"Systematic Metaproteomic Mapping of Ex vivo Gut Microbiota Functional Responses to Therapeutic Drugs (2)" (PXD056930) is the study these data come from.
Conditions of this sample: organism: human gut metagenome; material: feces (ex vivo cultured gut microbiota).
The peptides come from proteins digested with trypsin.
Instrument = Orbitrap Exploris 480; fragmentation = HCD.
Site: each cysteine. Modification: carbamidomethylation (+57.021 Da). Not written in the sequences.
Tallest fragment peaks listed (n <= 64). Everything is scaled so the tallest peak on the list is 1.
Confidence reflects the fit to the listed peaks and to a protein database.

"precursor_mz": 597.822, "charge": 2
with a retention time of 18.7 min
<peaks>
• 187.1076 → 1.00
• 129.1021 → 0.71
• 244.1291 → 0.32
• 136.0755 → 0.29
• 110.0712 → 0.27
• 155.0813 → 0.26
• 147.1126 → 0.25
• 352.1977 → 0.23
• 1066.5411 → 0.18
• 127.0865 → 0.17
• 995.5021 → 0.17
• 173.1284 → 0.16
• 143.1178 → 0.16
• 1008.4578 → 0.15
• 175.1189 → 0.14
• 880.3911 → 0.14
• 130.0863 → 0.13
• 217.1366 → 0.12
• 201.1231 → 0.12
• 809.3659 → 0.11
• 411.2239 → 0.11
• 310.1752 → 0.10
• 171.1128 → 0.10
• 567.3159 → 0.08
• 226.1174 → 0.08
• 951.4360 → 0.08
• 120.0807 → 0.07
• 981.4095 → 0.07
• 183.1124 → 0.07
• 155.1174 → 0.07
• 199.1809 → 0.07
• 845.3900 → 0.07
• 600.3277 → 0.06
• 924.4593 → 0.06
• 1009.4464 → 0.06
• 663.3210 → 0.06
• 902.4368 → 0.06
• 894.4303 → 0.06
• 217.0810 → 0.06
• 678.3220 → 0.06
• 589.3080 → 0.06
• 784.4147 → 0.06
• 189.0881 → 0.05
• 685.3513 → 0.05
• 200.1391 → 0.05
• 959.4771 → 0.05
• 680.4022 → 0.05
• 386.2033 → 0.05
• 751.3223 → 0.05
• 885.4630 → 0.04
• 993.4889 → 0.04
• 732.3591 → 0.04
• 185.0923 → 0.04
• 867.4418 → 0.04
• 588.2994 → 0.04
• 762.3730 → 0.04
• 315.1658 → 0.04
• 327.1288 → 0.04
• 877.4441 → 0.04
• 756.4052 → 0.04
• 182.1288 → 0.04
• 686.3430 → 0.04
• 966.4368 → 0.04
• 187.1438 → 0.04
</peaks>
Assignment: KAADELGVTYK [99%]
Chemical formula: C53H87N13O18 | Matched intensity: 34% | Cleavages seen: 10 of 10 | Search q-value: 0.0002
Assignments:
129.10,y1-H2O
136.08,immonium Y
147.11,y1
1066.54,y10
995.50,y9
130.09,y1-NH3
411.22,y3
310.18,y2
567.32,y5
183.11,b2-NH3
924.46,y8
589.31,precursor-NH3^2
784.41,b8
685.35,b7
200.14,b2
680.40,y6
386.20,b4
885.46,b9
182.13,b2-H2O